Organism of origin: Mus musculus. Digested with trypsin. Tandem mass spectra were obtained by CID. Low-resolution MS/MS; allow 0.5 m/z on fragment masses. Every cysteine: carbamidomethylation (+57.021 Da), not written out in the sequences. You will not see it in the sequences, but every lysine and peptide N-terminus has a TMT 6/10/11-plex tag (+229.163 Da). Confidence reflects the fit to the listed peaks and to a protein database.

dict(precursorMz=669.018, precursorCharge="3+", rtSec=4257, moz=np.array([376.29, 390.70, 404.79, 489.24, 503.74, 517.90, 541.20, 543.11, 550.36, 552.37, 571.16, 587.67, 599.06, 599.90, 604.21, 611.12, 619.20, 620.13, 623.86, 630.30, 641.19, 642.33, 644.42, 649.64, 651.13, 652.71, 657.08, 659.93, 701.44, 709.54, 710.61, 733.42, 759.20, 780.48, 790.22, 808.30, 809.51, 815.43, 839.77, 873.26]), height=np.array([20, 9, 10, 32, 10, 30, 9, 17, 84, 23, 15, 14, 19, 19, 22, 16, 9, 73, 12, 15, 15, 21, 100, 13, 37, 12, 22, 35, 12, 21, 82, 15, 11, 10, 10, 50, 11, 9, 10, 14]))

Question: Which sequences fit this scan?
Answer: LIQSHPES(+79.97)AEDLK
Reliability: confident, 99%

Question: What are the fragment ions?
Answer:
- 550.36: y8-H3PO4++ or y7++
- 808.30: b5
- 489.24: y2
- 517.90: b7++
- 552.37: b8-H3PO4++
- 604.21: y3
- 376.29: y1
- 599.06: y8++
- 733.42: y4
- 587.67: b9-H3PO4++
- 701.44: b10++
- 404.79: b5++
- 815.43: b12++

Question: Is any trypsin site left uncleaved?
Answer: It has none.

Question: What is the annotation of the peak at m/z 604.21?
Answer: What appears at m/z 604.21 is y3, namely the last 3 residues (DLK), charge 1+.

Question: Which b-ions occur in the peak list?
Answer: b5, b7, b10 and b12.